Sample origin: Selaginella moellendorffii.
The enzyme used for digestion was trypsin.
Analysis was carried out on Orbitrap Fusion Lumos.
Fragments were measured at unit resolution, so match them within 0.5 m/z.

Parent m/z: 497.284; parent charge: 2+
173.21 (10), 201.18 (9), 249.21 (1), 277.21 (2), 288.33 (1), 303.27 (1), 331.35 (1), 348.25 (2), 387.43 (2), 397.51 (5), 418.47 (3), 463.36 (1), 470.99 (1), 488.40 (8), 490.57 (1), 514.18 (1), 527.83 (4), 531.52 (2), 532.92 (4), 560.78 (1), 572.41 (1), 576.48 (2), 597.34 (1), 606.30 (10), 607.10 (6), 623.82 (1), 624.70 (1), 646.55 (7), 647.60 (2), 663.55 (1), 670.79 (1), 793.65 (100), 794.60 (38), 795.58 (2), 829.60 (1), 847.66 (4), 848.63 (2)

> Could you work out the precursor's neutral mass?
992.553 Da. Working: subtract the proton mass 1.00728 from the m/z, then multiply by 2.

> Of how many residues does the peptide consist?
The peptide is 9 residues long.

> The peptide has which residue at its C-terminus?
Lysine, symbol K.

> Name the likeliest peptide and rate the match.
1. SIFDLSAIK, 99%

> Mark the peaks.
y4 at 418.47; y6 at 646.55; y7 at 793.65; y7²⁺ at 397.51; b2 at 201.18; b5 at 576.48; b8 at 847.66; a2 at 173.21; precursor-H2O²⁺ at 488.40; y6+i at 647.60; y7+i at 794.60; b8+i at 848.63

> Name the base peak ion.
m/z 793.65 corresponds to y7, i.e. the last 7 residues (FDLSAIK), charge 1+.

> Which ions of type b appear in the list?
b2, b5 and b8.

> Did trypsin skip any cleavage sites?
Zero.